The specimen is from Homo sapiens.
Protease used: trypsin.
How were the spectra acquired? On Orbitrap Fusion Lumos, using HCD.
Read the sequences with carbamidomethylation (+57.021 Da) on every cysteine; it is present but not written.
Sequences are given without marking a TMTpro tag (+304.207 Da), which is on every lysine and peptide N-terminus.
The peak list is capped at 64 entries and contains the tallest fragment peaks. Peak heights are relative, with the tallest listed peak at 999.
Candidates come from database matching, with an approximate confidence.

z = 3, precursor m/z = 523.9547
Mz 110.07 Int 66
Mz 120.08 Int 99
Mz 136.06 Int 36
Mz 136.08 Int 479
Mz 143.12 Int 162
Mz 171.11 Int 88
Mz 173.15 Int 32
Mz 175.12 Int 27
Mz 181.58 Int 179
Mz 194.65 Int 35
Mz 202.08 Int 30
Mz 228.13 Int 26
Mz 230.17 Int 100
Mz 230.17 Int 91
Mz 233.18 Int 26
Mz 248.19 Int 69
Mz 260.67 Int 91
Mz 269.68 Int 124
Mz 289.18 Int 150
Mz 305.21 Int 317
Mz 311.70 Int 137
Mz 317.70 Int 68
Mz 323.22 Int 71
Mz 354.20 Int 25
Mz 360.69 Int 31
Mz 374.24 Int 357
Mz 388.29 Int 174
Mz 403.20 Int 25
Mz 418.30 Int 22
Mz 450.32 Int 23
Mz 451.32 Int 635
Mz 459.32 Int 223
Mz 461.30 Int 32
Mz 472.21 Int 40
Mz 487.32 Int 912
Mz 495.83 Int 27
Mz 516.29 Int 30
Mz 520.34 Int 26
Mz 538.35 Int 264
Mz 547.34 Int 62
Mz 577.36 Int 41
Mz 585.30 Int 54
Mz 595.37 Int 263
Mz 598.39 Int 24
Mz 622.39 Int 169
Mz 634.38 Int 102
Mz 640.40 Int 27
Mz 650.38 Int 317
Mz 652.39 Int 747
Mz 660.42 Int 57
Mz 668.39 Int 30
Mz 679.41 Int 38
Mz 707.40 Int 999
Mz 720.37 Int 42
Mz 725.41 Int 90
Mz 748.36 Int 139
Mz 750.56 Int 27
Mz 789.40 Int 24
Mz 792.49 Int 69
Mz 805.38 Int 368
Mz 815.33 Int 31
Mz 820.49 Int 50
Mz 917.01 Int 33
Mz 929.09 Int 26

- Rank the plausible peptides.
  S(ph)LYGLGGSK (prob. 0.99)

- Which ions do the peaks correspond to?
  imm(Y) 136.08, internal GL-CO 143.12, internal GL 171.11, internal GGS 202.08, internal GLG 228.13, y2-H2O++ 260.67, y2++ 269.68, y3-H2O++ 289.18, tag ion 305.21, y4-H2O++ 317.70, y5-H2O++ 374.24, y1+ 451.32, b1+ 472.21, b2-H3PO4+ 487.32, y2-H2O+ 520.34, y2+ 538.35, y3-H2O+ 577.36, b2+ 585.30, y3+ 595.37, y4-H2O+ 634.38, b3-H3PO4+ 650.38, y4+ 652.39, b4-H3PO4+ 707.40, a3+ 720.37, b3+ 748.36, b4+ 805.38, b5-H3PO4+ 820.49

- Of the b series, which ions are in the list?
  b1, b2, b3 and b4.